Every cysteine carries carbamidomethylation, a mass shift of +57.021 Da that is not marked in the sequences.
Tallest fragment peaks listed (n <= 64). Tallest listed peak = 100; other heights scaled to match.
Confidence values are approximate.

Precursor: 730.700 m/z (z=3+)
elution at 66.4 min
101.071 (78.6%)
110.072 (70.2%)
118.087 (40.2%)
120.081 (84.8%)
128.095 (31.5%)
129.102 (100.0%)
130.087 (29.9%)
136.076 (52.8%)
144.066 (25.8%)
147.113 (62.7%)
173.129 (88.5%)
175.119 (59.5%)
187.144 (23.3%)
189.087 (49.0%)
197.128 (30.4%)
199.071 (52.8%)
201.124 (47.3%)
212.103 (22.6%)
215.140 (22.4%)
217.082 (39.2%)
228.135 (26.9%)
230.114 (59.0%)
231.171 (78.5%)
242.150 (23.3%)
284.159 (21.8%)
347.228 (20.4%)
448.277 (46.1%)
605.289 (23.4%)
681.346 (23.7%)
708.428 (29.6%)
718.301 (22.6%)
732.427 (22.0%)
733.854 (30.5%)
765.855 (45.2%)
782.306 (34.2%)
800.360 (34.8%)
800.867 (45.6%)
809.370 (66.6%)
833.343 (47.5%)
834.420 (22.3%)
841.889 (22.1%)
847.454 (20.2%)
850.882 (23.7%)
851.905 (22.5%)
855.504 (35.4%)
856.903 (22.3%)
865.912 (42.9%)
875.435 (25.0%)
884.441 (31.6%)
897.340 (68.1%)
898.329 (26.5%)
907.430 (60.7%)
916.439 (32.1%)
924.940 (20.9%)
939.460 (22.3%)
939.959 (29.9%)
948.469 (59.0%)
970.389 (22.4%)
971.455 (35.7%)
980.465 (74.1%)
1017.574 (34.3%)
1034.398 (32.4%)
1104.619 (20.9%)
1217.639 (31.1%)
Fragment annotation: y1 +V = 118.087, y2 +I = 231.171, b7 = 897.340, b8 +H = 1034.398, b13^2+ = 765.855, b14^2+ +S = 809.370, b15^2+ +L = 865.912, b16^2+ +T = 916.439, b17^2+ +Q = 980.465, b7-CH4SO = 833.343, b14-H2O^2+ = 800.360, b15-H2O^2+ = 856.903, b16-H2O^2+ = 907.430, b17-H2O^2+ = 971.455, immonium Q = 101.071, immonium H = 110.072, immonium F = 120.081, b14-H2O^2+ 13C = 800.867
Potential peptides:
* TM(ox)DRFDDHKGPTISLTQIV (confidence 0.99)
Chemical formula: C94H152N26O32S; Share of listed intensity explained: 38%; Cleavages seen: 8 of 18; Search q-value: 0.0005; Protein: V-type proton ATPase subunit S1 (ATP6AP1, Q15904); Residues: 452-470; Protein's organism: Homo sapiens; Measured neutral mass: 2189.078 Da; Order not shown by the fragments: T1-D7, K9-I13
Probable co-eluting peptide: DTNGSQFFITTVK/2 at m/z 729.37, with y1 = 147.113, b2 = 217.082, y3 = 347.228, y4 = 448.277, y6 = 708.428, y7 = 855.504

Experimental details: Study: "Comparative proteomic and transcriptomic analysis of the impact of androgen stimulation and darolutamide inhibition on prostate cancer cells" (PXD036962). Sampled organism(s): Homo sapiens. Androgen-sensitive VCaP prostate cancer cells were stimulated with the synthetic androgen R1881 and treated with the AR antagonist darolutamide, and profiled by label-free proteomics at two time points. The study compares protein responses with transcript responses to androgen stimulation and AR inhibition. Sample conditions: strain: VCaP; material: prostate cancer cell line. The peptides result from digestion with trypsin. Tandem mass spectra were obtained on Q Exactive Plus by means of HCD fragmentation.